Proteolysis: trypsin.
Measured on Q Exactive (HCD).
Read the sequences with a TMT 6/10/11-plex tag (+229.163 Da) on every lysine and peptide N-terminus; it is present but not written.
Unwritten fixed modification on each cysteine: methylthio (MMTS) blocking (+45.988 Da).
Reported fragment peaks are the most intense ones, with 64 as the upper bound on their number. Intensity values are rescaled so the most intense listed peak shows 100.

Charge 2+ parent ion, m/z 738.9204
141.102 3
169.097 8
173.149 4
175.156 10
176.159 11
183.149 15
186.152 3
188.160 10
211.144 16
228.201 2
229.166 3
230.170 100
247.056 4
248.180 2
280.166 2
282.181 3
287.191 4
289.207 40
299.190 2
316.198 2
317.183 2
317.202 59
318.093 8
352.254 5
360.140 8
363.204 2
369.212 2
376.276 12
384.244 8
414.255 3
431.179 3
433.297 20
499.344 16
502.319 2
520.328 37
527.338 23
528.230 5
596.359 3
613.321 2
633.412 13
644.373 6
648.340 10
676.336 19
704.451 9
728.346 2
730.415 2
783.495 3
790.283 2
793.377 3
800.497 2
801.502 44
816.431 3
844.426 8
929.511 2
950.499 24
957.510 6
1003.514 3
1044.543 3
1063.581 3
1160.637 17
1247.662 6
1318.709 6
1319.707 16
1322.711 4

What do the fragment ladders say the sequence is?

The 2+ precursor at m/z 738.9204 corresponds to a neutral mass of 1475.826 Da.

From a start of water plus a proton (19.018), the y ions read from the C-terminal end:
y1 376.276: +357.258 = K(+229.16)
y2 433.297: +57.021 = G
y3 520.328: +87.031 = S
y4 633.412: +113.084 = L/I
y5 704.451: +71.039 = A
y6 801.502: +97.051 = P
y7 950.499: +148.997 = C(+45.99)
y8 1063.581: +113.082 = L/I
y9 1160.637: +97.056 = P
Delta (MH+ - last y): 316.20 = S with the terminal +229.16

b fragments, read from the N-terminus, starting with one proton (1.007):
b1 317.202: +316.195 = S with the terminal +229.16
b2 414.255: +97.053 = P
b3 527.338: +113.083 = L/I
b4 676.336: +148.998 = C(+45.99)
b6 844.426: +168.090 = a mass that would fit A + P
b7 957.510: +113.084 = L/I
b8 1044.543: +87.033 = S
From the last b ion up to MH+ less water: 414.28 = a mass that would fit G + K(+229.16)

The matched sequence, SPICPALSGK, has a theoretical mass of 1475.825 Da. Caveat: nothing in these steps tells L from I.

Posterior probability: 99%
Interpreted peaks:
141.102: internal PA-CO
169.097: internal PA
183.149: internal PI-CO
211.144: internal PI
230.170: whole tag
247.056: internal CP
282.181: internal PAL
289.207: a1+
317.202: b1+
318.093: internal CPA
360.140: internal PIC
369.212: internal PALS
376.276: y1+
414.255: b2+
431.179: internal ICPA
433.297: y2+
499.344: a3+
502.319: y3-H2O+
520.328: y3+
527.338: b3+
528.230: internal PICPA
633.412: y4+
648.340: a4+
676.336: b4+
704.451: y5+
783.495: y6-H2O+
801.502: y6+
816.431: a6+
844.426: b6+
929.511: a7+
950.499: y7+
957.510: b7+
1044.543: b8+
1063.581: y8+
1160.637: y9+